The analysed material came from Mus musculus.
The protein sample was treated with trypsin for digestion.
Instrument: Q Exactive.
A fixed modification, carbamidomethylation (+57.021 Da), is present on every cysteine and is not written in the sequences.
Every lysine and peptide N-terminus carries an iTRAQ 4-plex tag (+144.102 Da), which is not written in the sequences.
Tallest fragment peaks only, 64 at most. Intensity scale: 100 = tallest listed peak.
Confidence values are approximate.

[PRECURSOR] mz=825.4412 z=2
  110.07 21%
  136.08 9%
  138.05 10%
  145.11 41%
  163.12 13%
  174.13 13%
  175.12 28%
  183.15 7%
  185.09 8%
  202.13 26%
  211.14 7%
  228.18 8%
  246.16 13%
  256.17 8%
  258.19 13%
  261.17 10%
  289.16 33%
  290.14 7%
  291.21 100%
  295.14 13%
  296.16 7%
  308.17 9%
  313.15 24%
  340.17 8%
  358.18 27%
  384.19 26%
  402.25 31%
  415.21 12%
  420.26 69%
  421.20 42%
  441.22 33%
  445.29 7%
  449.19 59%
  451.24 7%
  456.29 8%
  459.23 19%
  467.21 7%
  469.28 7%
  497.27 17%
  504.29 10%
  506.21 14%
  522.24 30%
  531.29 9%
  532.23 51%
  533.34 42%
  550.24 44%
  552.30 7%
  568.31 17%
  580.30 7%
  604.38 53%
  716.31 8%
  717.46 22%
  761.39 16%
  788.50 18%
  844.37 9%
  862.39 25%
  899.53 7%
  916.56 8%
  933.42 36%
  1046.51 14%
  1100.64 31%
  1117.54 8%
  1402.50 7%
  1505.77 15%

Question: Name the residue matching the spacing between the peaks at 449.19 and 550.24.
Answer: Peak-to-peak difference 101.05; matches threonine (T), residue mass 101.05.

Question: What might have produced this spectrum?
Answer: GSCTPSQALAIEK
P(correct): 99%

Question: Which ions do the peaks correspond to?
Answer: 145.11 = intact tag, 174.13 = a1, 185.09 = internal-PS, 202.13 = b1, 256.17 = internal-ALA, 261.17 = a2, 289.16 = b2, 291.21 = y1, 295.14 = internal-PSQ-H2O, 313.15 = internal-PSQ, 384.19 = internal-PSQA, 402.25 = y2-H2O, 420.26 = y2, 421.20 = a3, 449.19 = b3, 497.27 = internal-PSQAL, 522.24 = a4, 532.23 = b4-H2O, 533.34 = y3, 550.24 = b4, 568.31 = internal-PSQALA, 604.38 = y4, 716.31 = b6-H2O, 717.46 = y5, 788.50 = y6, 844.37 = b7-H2O, 862.39 = b7, 899.53 = y7-NH3, 916.56 = y7, 933.42 = b8, 1046.51 = b9, 1100.64 = y9, 1117.54 = b10